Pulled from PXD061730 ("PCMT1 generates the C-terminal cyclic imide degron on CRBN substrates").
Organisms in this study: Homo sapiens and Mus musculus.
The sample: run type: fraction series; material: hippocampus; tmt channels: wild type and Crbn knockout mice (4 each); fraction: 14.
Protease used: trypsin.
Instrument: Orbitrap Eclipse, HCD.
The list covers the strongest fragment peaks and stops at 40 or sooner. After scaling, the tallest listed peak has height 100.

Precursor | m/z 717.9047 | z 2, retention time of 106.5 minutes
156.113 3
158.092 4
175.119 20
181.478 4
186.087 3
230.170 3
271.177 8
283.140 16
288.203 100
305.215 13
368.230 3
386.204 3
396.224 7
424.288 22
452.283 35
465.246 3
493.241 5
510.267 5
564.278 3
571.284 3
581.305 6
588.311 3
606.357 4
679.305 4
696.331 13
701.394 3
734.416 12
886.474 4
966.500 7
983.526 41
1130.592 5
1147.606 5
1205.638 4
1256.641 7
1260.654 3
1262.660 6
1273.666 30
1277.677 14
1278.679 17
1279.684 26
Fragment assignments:
  175.119 y1
  288.203 y2
  588.311 y5
  701.394 y6
  886.474 y8
  983.526 y9
  452.283 b1
  606.357 b3
  734.416 b4
  1147.606 b8
  158.092 y1-NH3
  271.177 y2-NH3
  386.204 y3-NH3
  571.284 y5-NH3
  966.500 y9-NH3
  424.288 a1
  186.087 internal GQ
  283.140 internal PGQ
  396.224 internal PGQL
  510.267 internal PGQLN
  581.305 internal PGQLNA
  305.215 whole tag
Best candidate: [TMTpro]-FPGQLNADLR
Assignment confidence: 0.99
Mods: a TMTpro tag on the N-terminus | Monoisotopic mass: 1433.7952 Da | Mass error: -0.2 ppm | Bonds covered: 7 of 9 | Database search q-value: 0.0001 | Observed mass: 1433.795 Da